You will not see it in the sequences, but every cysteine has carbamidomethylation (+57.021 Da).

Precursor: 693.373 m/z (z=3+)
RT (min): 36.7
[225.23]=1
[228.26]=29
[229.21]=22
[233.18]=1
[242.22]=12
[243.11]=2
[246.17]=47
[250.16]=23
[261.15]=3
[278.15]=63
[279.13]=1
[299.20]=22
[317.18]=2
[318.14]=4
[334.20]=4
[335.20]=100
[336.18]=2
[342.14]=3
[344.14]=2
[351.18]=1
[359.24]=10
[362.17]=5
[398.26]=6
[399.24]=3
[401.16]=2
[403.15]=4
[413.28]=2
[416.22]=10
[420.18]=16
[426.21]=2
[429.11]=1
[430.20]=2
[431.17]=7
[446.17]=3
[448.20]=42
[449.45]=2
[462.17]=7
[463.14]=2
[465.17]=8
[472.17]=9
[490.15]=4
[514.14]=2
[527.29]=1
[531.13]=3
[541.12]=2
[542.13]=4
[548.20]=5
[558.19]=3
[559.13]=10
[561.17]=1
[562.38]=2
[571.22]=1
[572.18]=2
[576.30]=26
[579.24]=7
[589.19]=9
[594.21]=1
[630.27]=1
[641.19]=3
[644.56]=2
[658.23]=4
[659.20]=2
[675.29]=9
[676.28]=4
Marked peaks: 228.26 y2-H2O+; 246.17 y2+; 359.24 y3+
Candidates:
  ITGWYAVPDKEGPHPAIVK (60%)
  other (40%)
Precursor neutral mass: 2077.097 Da

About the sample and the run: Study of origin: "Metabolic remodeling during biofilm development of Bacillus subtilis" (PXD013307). The biological material was derived from Bacillus subtilis subsp. subtilis NCIB 3610 = ATCC 6051 = DSM 10. Sample details: strain: NCIB 3610; material: pellicle biofilm cells; time: 32 h. Proteolysis was carried out with trypsin. Fragmentation mode: HCD. The fragment scans are low resolution (about ±0.5 m/z).